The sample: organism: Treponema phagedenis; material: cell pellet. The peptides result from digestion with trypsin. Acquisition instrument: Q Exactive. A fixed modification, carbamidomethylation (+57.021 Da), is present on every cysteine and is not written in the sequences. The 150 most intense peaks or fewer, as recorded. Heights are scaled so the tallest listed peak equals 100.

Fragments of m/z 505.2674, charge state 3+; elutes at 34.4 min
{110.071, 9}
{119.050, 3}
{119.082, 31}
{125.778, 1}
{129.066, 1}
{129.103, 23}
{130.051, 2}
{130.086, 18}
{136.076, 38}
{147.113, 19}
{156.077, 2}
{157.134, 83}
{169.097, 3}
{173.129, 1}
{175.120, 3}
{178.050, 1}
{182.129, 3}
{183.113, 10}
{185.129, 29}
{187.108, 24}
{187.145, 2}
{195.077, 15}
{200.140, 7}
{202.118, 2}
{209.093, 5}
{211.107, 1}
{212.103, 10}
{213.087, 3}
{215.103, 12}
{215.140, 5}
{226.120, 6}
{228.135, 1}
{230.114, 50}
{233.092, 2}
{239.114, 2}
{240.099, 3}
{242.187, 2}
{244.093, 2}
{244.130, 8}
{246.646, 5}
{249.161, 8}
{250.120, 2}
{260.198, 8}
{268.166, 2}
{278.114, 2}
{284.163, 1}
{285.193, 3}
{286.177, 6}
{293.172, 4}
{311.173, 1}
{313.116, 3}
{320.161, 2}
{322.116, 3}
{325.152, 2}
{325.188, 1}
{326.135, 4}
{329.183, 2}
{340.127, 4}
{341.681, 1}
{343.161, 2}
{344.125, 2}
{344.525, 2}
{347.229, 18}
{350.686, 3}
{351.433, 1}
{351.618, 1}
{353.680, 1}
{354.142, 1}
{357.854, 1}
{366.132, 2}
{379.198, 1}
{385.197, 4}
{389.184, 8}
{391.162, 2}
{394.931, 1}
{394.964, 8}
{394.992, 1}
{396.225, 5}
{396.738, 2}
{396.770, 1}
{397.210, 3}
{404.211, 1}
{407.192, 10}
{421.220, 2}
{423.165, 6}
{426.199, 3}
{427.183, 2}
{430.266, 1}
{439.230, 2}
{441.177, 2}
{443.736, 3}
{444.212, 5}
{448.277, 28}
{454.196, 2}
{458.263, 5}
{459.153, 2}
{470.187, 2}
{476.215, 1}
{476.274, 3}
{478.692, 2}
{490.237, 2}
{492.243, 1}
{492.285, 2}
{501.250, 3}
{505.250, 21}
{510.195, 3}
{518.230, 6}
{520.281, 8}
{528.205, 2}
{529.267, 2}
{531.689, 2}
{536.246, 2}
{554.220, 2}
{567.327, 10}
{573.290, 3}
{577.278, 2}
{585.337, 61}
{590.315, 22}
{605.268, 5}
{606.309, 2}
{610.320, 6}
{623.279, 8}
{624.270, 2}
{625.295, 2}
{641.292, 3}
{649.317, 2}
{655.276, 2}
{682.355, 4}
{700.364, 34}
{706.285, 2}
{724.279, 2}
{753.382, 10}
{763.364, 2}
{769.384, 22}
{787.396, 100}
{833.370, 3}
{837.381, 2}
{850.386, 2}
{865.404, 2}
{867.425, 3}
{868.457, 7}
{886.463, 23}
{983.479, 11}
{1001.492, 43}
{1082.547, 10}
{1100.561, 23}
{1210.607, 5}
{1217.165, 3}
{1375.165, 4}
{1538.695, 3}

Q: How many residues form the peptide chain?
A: It contains 14 residues.

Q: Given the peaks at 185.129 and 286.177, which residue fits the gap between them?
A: The separation is 101.048, consistent with threonine (T) at residue mass 101.048.

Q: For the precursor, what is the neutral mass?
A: 1512.780 Da [(m/z − 1.00728) × 3].

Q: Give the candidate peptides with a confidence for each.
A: ALTQVDVSN[Deamidated]HTSLK
Posterior probability: 99%
Next best: none close

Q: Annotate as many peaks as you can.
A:
- immonium H, 110.071
- y1-18, 129.103
- y1-17, 130.086
- y1, 147.113
- a2, 157.134
- internal VS-18, 169.097
- b2, 185.129
- internal VS, 187.108
- internal LT-28, 187.145
- internal QV-28, 200.140
- internal TQ-28, 202.118
- internal TQ-18, 212.103
- internal VD, 215.103
- internal LT, 215.140
- internal QV, 228.135
- internal TQ, 230.114
- internal HT, 239.114
- y2-18, 242.187
- y2, 260.198
- b3-18, 268.166
- b3, 286.177
- y5^2, 293.172
- internal TQV-18, 311.173
- internal SN[Deamidated]H-18, 322.116
- internal TQV, 329.183
- internal SN[Deamidated]H, 340.127
- y6-18^2, 341.681
- internal QVD, 343.161
- y3, 347.229
- y6^2, 350.686
- internal N[Deamidated]HT, 354.142
- y7-18^2, 385.197
- b4-18, 396.225
- b4-17, 397.210
- y4-18, 430.266
- internal HTSL, 439.230
- internal SN[Deamidated]HT, 441.177
- y8^2, 443.736
- internal TQVD, 444.212
- y4, 448.277
- y9-18^2, 492.243
- y9^2, 501.250
- y5-18, 567.327
- y5, 585.337
- b6-18, 610.320
- y6-18, 682.355
- y6, 700.364
- y7-18, 769.384
- y7, 787.396
- y8-18, 868.457
- y8, 886.463
- y9-18, 983.479
- y9, 1001.492
- y10-18, 1082.547
- y10, 1100.561
- y11-18, 1210.607

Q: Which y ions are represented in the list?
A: y1, y2, y3, y4, y5, y6, y7, y8, y9 and y10.